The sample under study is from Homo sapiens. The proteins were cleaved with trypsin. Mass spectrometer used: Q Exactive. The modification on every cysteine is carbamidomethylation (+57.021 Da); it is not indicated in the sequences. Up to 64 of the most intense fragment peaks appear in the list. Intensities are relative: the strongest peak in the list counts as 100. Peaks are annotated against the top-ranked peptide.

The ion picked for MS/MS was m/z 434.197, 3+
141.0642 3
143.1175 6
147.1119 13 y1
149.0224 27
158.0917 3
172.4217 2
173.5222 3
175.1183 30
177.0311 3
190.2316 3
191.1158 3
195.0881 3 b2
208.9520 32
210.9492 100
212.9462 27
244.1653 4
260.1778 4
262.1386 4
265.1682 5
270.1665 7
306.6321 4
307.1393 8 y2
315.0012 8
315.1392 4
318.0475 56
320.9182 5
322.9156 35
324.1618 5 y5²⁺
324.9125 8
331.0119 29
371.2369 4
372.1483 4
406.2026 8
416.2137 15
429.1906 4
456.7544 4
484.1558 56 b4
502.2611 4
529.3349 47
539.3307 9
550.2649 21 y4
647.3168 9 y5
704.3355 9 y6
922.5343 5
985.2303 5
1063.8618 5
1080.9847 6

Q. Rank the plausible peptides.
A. HGECIGPN[Deamidated]KCK (highly likely)

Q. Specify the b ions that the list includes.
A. b2 and b4.

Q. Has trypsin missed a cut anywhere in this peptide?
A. 1, on the C-terminal side of K9.